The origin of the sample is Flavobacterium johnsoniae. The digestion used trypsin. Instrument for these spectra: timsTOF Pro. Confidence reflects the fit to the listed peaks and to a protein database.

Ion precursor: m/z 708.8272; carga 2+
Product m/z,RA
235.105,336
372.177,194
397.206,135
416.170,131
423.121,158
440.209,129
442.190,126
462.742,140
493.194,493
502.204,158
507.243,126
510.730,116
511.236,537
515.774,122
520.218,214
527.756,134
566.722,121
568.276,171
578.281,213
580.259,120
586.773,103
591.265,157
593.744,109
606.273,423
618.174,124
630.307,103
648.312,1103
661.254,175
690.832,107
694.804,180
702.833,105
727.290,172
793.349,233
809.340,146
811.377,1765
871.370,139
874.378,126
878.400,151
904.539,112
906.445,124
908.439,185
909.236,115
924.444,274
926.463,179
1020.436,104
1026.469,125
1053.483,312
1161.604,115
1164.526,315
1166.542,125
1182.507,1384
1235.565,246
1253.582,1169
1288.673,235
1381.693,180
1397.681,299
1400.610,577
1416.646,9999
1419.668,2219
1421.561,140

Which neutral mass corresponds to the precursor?
Subtract 1.00728 from the m/z and multiply the result by 2: 1415.640 Da.

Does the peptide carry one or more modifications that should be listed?
No, there is none to report.

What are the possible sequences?
YAEELYHNYSK
Match confidence: confident

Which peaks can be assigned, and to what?
235.105 (b2); 372.177 (int EEL); 397.206 (y3); 493.194 (b4); 502.204 (b8-NH3^2); 510.730 (b8^2); 578.281 (a5); 606.273 (b5); 630.307 (y5-H2O); 648.312 (y5); 793.349 (y6-H2O); 811.377 (y6); 906.445 (y7-H2O); 924.444 (y7); 1020.436 (b8); 1053.483 (y8); 1164.526 (y9-H2O); 1235.565 (y10-H2O); 1253.582 (y10)

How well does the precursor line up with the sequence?
We calculate m/z 708.8251, so the error is +2.9 ppm.

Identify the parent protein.
Uronate isomerase (uxaC, A5FC03), residues 17 to 27.